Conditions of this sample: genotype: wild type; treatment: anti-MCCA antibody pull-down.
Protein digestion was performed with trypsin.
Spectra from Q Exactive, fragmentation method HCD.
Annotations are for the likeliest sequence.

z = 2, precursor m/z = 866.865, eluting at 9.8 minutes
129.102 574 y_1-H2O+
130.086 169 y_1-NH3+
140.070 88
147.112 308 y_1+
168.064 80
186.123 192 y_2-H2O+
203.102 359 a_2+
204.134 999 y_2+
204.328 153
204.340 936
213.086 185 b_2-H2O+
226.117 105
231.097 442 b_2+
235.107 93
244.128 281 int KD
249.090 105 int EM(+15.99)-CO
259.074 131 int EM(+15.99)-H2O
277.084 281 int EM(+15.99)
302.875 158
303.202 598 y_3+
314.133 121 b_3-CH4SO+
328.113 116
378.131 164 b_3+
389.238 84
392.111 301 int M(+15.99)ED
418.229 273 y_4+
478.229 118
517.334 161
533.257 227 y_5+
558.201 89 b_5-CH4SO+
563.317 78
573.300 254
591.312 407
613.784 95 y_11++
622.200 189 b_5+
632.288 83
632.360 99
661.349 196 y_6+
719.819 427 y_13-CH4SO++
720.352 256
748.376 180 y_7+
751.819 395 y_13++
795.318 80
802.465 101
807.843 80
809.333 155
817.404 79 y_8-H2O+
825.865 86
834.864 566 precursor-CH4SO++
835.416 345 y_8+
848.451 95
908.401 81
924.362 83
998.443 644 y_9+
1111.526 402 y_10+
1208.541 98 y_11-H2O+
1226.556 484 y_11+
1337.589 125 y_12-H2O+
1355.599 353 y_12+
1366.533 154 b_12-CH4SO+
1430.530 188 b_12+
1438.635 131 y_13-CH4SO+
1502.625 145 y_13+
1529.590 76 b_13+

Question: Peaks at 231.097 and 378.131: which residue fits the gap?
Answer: Between the peaks lies a gap of 147.034, matching methionine (M) with oxidation, for which the residue mass is 147.035.

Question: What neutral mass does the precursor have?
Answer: 1731.715 Da [(m/z − 1.00728) × 2].

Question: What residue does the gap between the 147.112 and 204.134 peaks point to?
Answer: The residue matching the gap of 57.022 is glycine (G), residue mass 57.021.

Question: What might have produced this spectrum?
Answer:
- TEM(+15.99)EDLM(+31.99)SSKDDVGK - 0.90

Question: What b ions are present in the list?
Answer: b2, b3, b5, b12 and b13.

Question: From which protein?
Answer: Myosin-9 (Myh9, Q8VDD5), residues 1504 to 1518.

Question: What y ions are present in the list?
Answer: y1, y2, y3, y4, y5, y6, y7, y8, y9, y10, y11, y12 and y13.

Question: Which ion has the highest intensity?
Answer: m/z 204.134, ion y_2+, the last 2 residues (GK), charge 1+.